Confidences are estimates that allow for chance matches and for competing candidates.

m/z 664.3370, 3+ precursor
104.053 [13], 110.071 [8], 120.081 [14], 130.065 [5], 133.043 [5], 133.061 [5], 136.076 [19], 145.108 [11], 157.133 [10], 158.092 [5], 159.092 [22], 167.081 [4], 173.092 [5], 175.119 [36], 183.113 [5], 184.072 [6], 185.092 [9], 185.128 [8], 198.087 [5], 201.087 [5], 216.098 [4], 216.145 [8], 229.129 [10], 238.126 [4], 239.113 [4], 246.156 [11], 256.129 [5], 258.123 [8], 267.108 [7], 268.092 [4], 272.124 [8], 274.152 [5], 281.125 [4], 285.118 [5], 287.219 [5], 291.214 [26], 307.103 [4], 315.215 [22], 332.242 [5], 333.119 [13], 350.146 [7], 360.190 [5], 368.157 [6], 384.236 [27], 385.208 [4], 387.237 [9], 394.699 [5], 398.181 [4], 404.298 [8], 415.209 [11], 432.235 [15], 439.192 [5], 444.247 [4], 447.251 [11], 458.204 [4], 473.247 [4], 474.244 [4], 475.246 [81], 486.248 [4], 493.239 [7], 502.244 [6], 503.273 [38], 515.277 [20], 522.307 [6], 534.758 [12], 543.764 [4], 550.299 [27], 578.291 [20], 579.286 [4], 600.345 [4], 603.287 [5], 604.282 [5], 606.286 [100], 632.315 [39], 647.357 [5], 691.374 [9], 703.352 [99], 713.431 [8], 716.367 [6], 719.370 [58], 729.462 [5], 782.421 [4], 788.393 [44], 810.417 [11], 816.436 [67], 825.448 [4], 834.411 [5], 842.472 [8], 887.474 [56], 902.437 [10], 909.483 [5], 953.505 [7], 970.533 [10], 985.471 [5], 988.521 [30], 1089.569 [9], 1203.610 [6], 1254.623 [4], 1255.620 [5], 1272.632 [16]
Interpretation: (itraq4)-AVC(cam)MLS(-h2o)NTTAIAEAWAR
Reliability: 0.90
Elemental formula: C83[13C]3H139N24[15N]O25S2 | Calculated mass: 1989.9886 Da | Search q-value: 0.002 | Neutral mass: 1989.989 Da
Identified fragments: Imm-M (104.053), Imm-C(cam) (133.043), cleaved tag (145.108), internal AI-CO (157.133), y_1-NH3 (158.092), Imm-W (159.092), internal TA (173.092), y_1 (175.119), internal LS(-h2o) (183.113), internal S(-h2o)N (184.072), internal AI (185.128), internal NT-H2O (198.087), internal AE (201.087), internal NT (216.098), b_1 (216.145), y_2-NH3 (229.129), y_2 (246.156), internal AW (258.123), internal S(-h2o)NT-H2O (267.108), internal AEA (272.124), internal S(-h2o)NT (285.118), a_2 (287.219), b_2 (315.215), internal AIAE (385.208), y_3-NH3 (415.209), y_3 (432.235), a_3 (447.251), internal AEAW (458.204), b_3 (475.246), y_4-NH3 (486.248), y_4 (503.273), a_4 (578.291), b_4 (606.286), y_5 (632.315), a_5 (691.374), y_6 (703.352), b_5 (719.370), b_6 (788.393), y_7 (816.436), y_8 (887.474), b_7 (902.437), b_8-H2O (985.471), y_9 (988.521), y_10 (1089.569), y_11 (1203.610), y_12-H2O (1254.623), y_12-H2O iso1 (1255.620), y_12 (1272.632)

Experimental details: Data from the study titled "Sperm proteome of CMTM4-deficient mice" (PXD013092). The specimen is from Mus musculus. Sample details: material: sperm; itraq mix: Cmtm4 knockout and wild type. Proteins were digested with trypsin. Measured on Q Exactive.